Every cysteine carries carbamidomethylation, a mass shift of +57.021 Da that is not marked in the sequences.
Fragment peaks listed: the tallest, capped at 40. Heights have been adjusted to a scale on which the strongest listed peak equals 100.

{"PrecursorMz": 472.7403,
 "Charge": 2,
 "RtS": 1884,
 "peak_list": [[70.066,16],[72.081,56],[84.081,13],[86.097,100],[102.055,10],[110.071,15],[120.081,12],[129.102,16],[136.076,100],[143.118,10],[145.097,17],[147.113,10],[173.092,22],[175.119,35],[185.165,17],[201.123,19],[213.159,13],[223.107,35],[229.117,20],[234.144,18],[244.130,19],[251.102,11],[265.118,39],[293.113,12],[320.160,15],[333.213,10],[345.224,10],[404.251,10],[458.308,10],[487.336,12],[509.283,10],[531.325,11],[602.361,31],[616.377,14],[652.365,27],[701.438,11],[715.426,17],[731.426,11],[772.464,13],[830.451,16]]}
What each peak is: 147.113 is y1 +K | 234.144 is y2 +S | 333.213 is y3 +V | 404.251 is y4 +A | 652.365 is y6 +TF | 293.113 is b2 +YE | 129.102 is y1-H2O | 265.118 is a2 | 320.160 is internal-TFA | 72.081 is immonium V | 84.081 is immonium K-NH3 | 102.055 is immonium E | 120.081 is immonium F | 136.076 is immonium Y
Suggested sequence: YETFAVSK (confidence 0.99)
Elemental formula: C44H65N9O14; Monoisotopic mass: 943.4651 Da; Mass error: +1.0 ppm; Share of listed intensity explained: 40%; Protein: Luciferase family protein (RAM_13665, A0A9R0NV69); Location: 136-143; Protein's organism: Amycolatopsis mediterranei; Measured neutral mass: 943.466 Da

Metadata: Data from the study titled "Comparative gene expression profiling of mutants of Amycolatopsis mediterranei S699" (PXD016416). Sample from Amycolatopsis mediterranei S699. Proteins were cut into peptides with trypsin. Source instrument: Q Exactive.